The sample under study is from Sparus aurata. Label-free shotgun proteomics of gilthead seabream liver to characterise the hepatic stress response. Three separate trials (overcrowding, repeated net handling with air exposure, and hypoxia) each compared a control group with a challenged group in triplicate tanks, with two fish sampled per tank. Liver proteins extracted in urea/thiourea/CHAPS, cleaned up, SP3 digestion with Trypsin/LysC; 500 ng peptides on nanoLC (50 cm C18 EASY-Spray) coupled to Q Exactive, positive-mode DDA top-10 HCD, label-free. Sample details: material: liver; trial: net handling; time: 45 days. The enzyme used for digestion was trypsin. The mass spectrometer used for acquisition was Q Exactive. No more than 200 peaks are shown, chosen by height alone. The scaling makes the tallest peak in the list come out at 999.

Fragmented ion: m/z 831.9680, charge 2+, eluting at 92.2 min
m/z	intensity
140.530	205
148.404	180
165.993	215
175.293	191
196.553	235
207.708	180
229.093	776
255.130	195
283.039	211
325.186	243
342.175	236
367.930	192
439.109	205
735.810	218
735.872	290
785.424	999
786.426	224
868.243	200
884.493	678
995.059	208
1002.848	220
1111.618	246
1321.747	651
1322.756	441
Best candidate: NNLPINIVPNTAVQR
How sure: highly likely
Modified residues: none
Elemental formula: C72H123N23O22
Precursor mass error: +0.1 ppm
Share of listed intensity explained: 59%
Bond coverage: 5 of 14
From protein: Complement component 5 (c5, A0A671TKG8)
Protein positions: 966-980
Species: Sparus aurata
What each peak is:
785.424: y7
229.093: b2
884.493: y8
1321.747: y12
1322.756: y12 iso1
1111.618: y10
325.186: internal-NLP
342.175: b3
786.426: y7 iso1